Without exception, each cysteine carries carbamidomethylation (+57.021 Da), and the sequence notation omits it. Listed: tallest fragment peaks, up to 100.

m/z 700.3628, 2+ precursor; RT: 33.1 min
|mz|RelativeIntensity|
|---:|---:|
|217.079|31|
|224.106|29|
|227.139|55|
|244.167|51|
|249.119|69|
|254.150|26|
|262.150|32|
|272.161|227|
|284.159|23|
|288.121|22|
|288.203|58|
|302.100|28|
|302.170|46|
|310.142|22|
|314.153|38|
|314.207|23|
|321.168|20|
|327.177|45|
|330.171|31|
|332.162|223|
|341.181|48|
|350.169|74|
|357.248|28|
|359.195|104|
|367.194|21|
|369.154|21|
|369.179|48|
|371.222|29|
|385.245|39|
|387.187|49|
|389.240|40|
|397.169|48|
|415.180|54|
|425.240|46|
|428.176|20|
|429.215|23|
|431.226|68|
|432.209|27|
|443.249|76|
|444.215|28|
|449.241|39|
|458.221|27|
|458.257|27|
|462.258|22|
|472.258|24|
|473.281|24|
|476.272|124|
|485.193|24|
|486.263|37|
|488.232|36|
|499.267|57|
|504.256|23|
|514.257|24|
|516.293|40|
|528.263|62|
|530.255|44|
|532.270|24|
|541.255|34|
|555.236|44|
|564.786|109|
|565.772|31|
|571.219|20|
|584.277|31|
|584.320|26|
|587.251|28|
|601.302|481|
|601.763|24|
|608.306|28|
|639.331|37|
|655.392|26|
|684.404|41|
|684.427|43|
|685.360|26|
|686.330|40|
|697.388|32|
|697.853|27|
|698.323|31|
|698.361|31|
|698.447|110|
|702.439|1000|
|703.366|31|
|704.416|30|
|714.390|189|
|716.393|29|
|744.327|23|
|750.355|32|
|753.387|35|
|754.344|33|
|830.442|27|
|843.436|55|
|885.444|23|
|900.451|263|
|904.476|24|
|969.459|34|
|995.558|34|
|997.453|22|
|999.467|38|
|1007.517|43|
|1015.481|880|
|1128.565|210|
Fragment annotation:
  262.150 y2
  504.256 y4
  601.302 y5
  714.390 y6
  843.436 y7
  900.451 y8
  1015.481 y9
  1128.565 y10
  564.786 y10++
  272.161 b3
  385.245 b4
  686.330 b7
  584.277 y5-NH3
  254.150 b3-H2O
  1007.517 b10-NH3
  244.167 a3
  357.248 a4
  302.100 int. N[+0.9840]GE
  415.180 int. LN[+0.9840]GE
Interpretation: SAILN[+0.9840]GELPQNSR
Confidence: secure
Could also be: none in contention
Elemental formula: C58H98N18O22
Error: +0.5 ppm
Cleavages seen: 8 of 12
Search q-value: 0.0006
Neutral mass: 1398.711 Da

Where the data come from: This sample is of Arabidopsis thaliana origin. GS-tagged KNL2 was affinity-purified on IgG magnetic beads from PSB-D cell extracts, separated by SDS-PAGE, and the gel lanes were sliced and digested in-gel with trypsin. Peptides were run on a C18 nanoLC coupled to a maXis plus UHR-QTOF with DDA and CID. The sample: extract: IgG bead affinity purification, in-gel tryptic digest. Digestion of the proteins employed trypsin. Instrument: maXis.